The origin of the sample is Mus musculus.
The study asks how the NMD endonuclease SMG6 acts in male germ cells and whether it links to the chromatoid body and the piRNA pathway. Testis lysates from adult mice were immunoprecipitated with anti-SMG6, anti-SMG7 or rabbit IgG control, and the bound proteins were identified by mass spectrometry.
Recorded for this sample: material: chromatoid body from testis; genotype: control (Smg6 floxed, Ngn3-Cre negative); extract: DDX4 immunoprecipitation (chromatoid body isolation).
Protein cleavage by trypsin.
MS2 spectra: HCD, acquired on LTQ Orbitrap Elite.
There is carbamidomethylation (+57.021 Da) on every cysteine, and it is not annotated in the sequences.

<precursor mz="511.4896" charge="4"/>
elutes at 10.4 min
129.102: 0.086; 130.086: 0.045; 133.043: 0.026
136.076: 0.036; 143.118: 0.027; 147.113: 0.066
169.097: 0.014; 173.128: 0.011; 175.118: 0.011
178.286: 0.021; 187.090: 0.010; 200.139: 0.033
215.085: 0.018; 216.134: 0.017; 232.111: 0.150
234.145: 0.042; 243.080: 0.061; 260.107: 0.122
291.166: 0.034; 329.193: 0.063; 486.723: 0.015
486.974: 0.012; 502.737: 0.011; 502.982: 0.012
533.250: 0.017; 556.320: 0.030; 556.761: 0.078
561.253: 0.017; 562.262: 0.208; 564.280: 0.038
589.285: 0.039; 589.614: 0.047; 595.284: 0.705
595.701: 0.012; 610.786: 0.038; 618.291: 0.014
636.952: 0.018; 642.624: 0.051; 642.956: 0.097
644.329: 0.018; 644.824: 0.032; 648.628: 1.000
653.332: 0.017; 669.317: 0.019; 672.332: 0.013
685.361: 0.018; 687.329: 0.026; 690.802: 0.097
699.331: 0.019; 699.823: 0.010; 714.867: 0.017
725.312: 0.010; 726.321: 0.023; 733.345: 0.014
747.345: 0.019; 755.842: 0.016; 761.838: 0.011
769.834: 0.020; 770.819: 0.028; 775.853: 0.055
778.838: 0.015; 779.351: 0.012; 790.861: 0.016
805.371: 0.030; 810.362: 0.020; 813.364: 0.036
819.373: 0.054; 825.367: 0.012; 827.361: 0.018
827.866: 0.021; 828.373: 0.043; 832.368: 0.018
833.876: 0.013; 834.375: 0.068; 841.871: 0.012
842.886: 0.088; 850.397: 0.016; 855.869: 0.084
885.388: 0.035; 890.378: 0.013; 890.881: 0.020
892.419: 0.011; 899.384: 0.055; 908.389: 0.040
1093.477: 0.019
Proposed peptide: VCVSAERENRYDCLGSK
How sure: 0.99
Alternative assignments: none
Modifications: only the fixed ones | Chemical formula: C82H135N27O30S2 | Theoretical neutral mass: 2041.9310 Da | Error: -0.8 ppm | Intensity explained: 63% | Backbone bonds with an ion: 10 of 16 | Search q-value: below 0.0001 | From protein: Outer dense fiber protein 1 (Odf1, Q61999) | Observed mass: 2041.929 Da
Interpreted peaks:
129.102  y(1)-18
130.086  y(1)-17
133.043  C(cam) immonium
136.076  Y immonium
147.113  y(1)
216.134  y(2)-18
232.111  a(2)
234.145  y(2)
260.107  b(2)
291.166  y(3)
486.723  y(16)^4+
486.974  y(16)^4+ isotope
533.250  y(13)^3+
556.761  y(9)^2+
562.262  y(14)^3+
564.280  y(5)
595.284  y(15)^3+
648.628  y(16)^3+
699.331  y(11)^2+
790.861  y(13)-17^2+
833.876  y(14)-18^2+
834.375  y(14)-17^2+
842.886  y(14)^2+
892.419  y(15)^2+